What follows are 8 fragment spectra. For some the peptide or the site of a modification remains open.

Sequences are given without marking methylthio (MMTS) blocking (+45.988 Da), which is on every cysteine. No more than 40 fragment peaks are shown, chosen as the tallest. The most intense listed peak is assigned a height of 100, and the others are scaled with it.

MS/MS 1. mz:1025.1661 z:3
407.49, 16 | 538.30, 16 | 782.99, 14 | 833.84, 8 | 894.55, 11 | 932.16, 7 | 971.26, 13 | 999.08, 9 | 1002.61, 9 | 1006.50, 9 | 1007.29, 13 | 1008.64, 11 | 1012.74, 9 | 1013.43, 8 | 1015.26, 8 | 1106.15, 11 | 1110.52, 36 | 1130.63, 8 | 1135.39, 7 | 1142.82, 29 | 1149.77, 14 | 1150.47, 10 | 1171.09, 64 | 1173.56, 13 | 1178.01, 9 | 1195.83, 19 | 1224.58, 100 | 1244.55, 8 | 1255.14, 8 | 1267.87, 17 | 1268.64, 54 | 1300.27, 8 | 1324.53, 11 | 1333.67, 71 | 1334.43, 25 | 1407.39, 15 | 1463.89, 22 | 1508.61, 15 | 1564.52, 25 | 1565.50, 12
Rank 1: KLIDEICQIAAYTPSSTYSQYIMPYK via the M+1 peak
How sure: 85%
Not ruled out: another sequence or form [15%]
Modified residues: only the fixed ones
Cleavages seen: 6 of 25
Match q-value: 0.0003
Organism: Bemisia tabaci
Labelled peaks:
- b23²⁺, 1333.67
- y13, 1564.52
- b25²⁺ or y25-H2O²⁺, 1463.89
- b22²⁺, 1267.87
- y4, 538.30
- b13, 1508.61
- y13²⁺, 782.99
- b8-H2O, 971.26
- b10, 1173.56
- y13 iso1, 1565.50
- b23-H2O²⁺, 1324.53
- y14²⁺, 833.84
- b18-H2O²⁺, 1013.43
- b11, 1244.55
- b17-H2O²⁺, 932.16

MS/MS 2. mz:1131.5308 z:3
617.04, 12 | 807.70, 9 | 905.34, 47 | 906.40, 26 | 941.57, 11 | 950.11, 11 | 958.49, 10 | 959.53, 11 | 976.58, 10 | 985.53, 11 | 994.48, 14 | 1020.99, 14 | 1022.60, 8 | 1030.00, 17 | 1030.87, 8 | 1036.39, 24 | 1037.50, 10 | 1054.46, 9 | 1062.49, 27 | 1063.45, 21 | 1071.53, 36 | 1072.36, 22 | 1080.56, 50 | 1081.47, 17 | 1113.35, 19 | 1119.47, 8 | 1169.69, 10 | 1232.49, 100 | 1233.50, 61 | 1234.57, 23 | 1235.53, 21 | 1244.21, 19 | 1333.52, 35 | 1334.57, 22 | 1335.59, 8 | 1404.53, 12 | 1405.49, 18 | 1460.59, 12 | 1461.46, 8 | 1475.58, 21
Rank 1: DSEGGHLNYDGTTLGQN(+0.98)GVAATPVMPTLAQYGR via the M+1 peak
How sure: 65%
Not ruled out: DSEGGHLN(+0.98)YDGTTLGQNGVAATPVMPTLAQYGR via the M+1 peak [20%]; another sequence or form [15%]
Organism: Bemisia tabaci
Labelled peaks for the leading candidate:
- y11, 1232.49
- y11 iso1, 1233.50
- b22²⁺, 1080.56
- y8, 905.34
- b22-H2O²⁺, 1071.53
- y12, 1333.52
- y8 iso1, 906.40
- y9, 1036.39
- y12 iso1, 1334.57
- y14, 1475.58
- b25²⁺, 1244.21
- y27²⁺, 1405.49
- b21²⁺, 1030.00
- b21-H2O²⁺ or y30³⁺, 1020.99
- b20²⁺, 994.48
- y13, 1404.53
- b14, 1460.59
- b20-H2O²⁺, 985.53
- y9 iso1, 1037.50
- b14 iso1, 1461.46

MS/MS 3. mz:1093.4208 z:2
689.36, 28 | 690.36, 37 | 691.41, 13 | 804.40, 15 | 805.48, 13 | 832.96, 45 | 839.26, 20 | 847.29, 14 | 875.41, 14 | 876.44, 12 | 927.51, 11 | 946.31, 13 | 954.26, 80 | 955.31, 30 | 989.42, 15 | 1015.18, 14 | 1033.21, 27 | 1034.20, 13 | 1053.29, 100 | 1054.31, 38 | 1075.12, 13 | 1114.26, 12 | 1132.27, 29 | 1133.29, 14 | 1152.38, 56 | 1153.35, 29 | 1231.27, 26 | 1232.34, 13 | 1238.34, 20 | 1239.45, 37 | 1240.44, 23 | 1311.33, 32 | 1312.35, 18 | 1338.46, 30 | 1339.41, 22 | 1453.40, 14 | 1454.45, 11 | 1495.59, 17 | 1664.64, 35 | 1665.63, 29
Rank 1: ADDEDDADWVVDCSEEAVR via the M+1 peak
How sure: 90%
Not ruled out: none
Modified residues: only the fixed ones
Cleavages seen: 7 of 18
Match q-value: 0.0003
Organism: Bemisia tabaci
Labelled peaks:
- y9, 1053.29
- y8, 954.26
- y10, 1152.38
- y9 iso1, 1054.31
- y6, 690.36
- y8 iso1, 955.31
- y11, 1338.46
- b10, 1132.27
- y10 iso1, 1153.35
- b9, 1033.21
- b11, 1231.27
- y11 iso1, 1339.41
- y7, 839.26
- b8, 847.29
- b10 iso1, 1133.29
- b9-H2O, 1015.18
- y12, 1453.40
- b9 iso1, 1034.20
- b11 iso1, 1232.34
- y6 iso1, 691.41
- b10-H2O, 1114.26
- y12 iso1, 1454.45

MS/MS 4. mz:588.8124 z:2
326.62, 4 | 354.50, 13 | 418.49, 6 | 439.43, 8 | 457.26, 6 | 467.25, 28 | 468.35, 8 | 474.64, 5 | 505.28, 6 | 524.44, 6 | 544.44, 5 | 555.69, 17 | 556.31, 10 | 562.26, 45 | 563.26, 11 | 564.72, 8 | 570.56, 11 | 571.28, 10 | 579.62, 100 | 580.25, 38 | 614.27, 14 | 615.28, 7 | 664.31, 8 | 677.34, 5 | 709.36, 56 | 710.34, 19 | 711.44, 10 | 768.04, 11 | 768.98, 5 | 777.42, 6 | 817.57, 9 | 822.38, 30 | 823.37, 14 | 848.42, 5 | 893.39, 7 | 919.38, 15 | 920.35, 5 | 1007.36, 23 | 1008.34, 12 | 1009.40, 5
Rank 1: PAGGALFGSAATR via the M+1 peak
How sure: 99%
Not ruled out: none
Modified residues: none
Cleavages seen: 6 of 12
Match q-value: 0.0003
Organism: Bemisia tabaci
Labelled peaks:
- precursor-H2O²⁺, 579.62
- y7, 709.36
- y6, 562.26
- precursor-NH3²⁺, 580.25
- y8, 822.38
- b6, 467.25
- y11, 1007.36
- y7 iso1, 710.34
- y8 iso1, 823.37
- b7, 614.27
- y11 iso1, 1008.34
- y6 iso1, 563.26
- b6 iso1, 468.35
- y9, 893.39
- b7 iso1, 615.28
- y5, 505.28

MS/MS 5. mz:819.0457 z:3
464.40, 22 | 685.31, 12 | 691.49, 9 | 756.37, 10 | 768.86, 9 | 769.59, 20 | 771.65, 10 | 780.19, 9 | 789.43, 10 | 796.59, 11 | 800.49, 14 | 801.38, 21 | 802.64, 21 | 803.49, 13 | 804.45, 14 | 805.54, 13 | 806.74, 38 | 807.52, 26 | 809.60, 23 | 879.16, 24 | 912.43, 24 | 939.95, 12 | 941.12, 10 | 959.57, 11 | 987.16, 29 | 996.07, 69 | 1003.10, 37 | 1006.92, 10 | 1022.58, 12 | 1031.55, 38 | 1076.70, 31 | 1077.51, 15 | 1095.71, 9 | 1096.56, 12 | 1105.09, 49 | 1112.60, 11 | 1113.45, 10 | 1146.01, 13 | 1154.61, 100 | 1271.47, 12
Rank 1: VLTELENIDDECDNNNIAFVK via the M+1 peak
How sure: 90%
Not ruled out: none
Modified residues: only the fixed ones
Cleavages seen: 9 of 20
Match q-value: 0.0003
Organism: Bemisia tabaci
Labelled peaks:
- b20²⁺, 1154.61
- b17²⁺, 996.07
- b19²⁺, 1105.09
- b18²⁺, 1031.55
- b17-H2O²⁺, 987.16
- b8, 912.43
- y4, 464.40
- b11, 1271.47
- b18-H2O²⁺, 1022.58
- b6, 685.31
- y19-H2O²⁺, 1112.60
- y17²⁺, 1006.92
- y6, 691.49

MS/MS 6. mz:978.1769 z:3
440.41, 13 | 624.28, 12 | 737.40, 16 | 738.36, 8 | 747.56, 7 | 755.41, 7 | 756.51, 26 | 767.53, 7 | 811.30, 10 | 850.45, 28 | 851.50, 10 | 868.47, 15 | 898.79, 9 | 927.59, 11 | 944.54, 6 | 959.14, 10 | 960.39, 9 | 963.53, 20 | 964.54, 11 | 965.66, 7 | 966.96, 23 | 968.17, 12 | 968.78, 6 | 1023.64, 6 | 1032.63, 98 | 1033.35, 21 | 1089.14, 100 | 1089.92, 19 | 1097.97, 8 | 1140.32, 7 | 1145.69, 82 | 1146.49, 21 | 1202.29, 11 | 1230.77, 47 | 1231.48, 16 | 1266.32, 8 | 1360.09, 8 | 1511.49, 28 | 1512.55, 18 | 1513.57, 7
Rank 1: TIDAAGLLLLPGGIDPHTHLDVEFMGTK via the M+1 peak
How sure: 90%
Not ruled out: none
Modified residues: none
Cleavages seen: 10 of 27
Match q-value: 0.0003
Organism: Bemisia tabaci
Labelled peaks:
- y20²⁺, 1089.14
- y19²⁺, 1032.63
- y21²⁺, 1145.69
- y23²⁺, 1230.77
- b9-H2O, 850.45
- y13, 1511.49
- y13²⁺, 756.51
- y18-H2O²⁺, 966.96
- b10-H2O, 963.53
- y13 iso1, 1512.55
- b8-H2O, 737.40
- b9, 868.47
- b7-H2O, 624.28
- b10-H2O iso1, 964.54
- y22²⁺, 1202.29
- y17²⁺, 927.59
- b9-H2O iso1, 851.50
- y7, 811.30
- y16²⁺, 898.79
- y24²⁺, 1266.32
- b8-H2O iso1, 738.36
- b8, 755.41
- y19-H2O²⁺, 1023.64

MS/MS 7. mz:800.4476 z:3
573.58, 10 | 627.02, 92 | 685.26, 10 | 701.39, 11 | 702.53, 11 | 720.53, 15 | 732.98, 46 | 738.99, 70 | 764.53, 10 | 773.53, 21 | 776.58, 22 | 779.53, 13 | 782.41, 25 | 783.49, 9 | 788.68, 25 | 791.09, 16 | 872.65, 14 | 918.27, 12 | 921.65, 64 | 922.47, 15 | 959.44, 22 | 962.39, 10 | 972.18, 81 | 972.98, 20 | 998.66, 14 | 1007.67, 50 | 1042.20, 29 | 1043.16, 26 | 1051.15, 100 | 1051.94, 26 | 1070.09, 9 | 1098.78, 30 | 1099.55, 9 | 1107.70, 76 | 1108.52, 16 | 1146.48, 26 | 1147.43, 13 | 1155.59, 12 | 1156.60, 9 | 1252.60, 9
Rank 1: AILSATPLHQNPPVSVAEILAEK via the M+1 peak
How sure: 98%
Not ruled out: none
Modified residues: none
Cleavages seen: 12 of 22
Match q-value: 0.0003
Organism: Bemisia tabaci
Labelled peaks:
- y20²⁺, 1051.15
- y12²⁺, 627.02
- y18²⁺, 972.18
- y21²⁺, 1107.70
- y21³⁺, 738.99
- y17²⁺, 921.65
- y19²⁺, 1007.67
- b11, 1146.48
- y22³⁺, 776.58
- y9, 959.44
- y7, 773.53
- b14²⁺, 720.53
- y8, 872.65
- b11 iso1, 1147.43
- y11, 1155.59
- y6, 702.53
- y20³⁺, 701.39
- y5 or b11²⁺, 573.58
- y12, 1252.60
- y11 iso1, 1156.60

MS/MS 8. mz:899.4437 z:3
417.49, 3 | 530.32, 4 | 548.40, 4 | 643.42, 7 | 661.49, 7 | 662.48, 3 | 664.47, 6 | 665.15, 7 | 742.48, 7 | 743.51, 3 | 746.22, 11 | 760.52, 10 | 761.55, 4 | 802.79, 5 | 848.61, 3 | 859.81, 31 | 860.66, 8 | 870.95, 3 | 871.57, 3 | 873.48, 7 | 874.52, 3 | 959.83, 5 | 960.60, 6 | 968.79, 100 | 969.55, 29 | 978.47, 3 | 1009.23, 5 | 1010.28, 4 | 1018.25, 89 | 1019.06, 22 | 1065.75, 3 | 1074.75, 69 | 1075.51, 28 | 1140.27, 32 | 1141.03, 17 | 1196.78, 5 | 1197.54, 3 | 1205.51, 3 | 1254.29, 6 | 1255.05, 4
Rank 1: TSDLMLVMSNLYDLNHGSLIM(+15.99)SPK via the M+1 peak
How sure: 80%
Not ruled out: TSDLMLVMSNLYDLN(+0.98)HGSLIM(+15.99)SPK [10%]; another sequence or form [10%]
Labelled peaks for the leading candidate:
- y17²⁺, 968.79
- y18²⁺, 1018.25
- y19²⁺, 1074.75
- y20²⁺, 1140.27
- y15²⁺, 859.81
- y13²⁺, 746.22
- b7 or y20³⁺, 760.52
- b6-H2O, 643.42
- b6, 661.49
- b8-H2O, 873.48
- y22²⁺, 1254.29
- y12²⁺, 664.47
- y21²⁺, 1196.78
- b5-H2O, 530.32
- b5, 548.40
- y8, 848.61
- b9, 978.47
- b11, 1205.51
- b8-H2O iso1, 874.52
- b6 iso1, 662.48

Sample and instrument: Sample species: Bemisia tabaci. Recorded for this sample: material: whole adult insects; medium: cotton seedlings. Proteins were digested with trypsin. MS/MS acquired on LTQ Orbitrap Velos. Fragments were measured at unit resolution, so match them within 0.5 m/z.